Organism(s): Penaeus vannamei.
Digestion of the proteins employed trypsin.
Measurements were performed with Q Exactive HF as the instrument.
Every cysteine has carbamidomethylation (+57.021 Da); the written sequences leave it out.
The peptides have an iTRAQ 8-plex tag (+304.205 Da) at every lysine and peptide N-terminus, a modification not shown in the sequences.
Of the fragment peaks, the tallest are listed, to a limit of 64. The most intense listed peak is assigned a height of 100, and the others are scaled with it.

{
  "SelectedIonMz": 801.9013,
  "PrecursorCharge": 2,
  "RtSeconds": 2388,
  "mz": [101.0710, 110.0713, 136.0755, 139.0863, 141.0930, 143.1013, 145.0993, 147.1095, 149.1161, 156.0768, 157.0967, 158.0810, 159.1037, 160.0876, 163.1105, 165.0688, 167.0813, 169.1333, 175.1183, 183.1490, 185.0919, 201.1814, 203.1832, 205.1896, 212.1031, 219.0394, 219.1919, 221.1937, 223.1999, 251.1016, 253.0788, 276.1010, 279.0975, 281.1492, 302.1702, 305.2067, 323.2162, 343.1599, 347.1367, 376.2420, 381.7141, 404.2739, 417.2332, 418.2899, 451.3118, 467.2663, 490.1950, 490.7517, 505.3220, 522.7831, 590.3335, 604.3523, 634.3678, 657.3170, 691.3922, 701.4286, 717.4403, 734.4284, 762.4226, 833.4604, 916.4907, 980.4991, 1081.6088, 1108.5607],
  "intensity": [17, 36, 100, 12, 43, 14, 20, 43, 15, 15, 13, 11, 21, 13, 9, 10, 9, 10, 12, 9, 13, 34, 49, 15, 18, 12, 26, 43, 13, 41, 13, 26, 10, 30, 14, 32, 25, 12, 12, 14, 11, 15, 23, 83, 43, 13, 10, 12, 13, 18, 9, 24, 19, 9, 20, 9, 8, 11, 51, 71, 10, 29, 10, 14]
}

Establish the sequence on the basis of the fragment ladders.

The precursor m/z of 801.9013 at charge 2+ translates to a neutral mass of 1601.788 Da.

Stepping through the b ions from the N-terminus, beginning from a proton (1.007):
b1 418.2899: +417.2826 = L/I with the terminal +304.21
b2 505.3220: +87.0321 = S
b3 634.3678: +129.0458 = E
b4 691.3922: +57.0244 = G
b5 762.4226: +71.0304 = A
b6 833.4604: +71.0378 = A
b7 980.4991: +147.0387 = M(+15.99)
b8 1108.5607: +128.0616 = Q
Last b -> MH+ - H2O (whole peptide): 476.22 = a stretch of undetermined residues

What the steps support is LSEGAAM[Oxidation]Q(476.22 Da); they leave the rest open. Leu and Ile weigh the same, so both are written L.

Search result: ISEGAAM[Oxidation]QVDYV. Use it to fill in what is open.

VDYV weighs 476.227, for the gap of 476.22.
Peptide mass: 1601.791 Da (calculated).

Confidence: near certain
Peaks accounted for: 281.1492 -> y(2), 418.2899 -> b(1), 505.3220 -> b(2), 634.3678 -> b(3), 691.3922 -> b(4), 762.4226 -> b(5), 833.4604 -> b(6), 980.4991 -> b(7), 1108.5607 -> b(8), 734.4284 -> a(5), 343.1599 -> int. QVD, 347.1367 -> int. AM[Oxidation]Q, 490.1950 -> int. M[Oxidation]QVD, 101.0710 -> imm Q, 136.0755 -> imm Y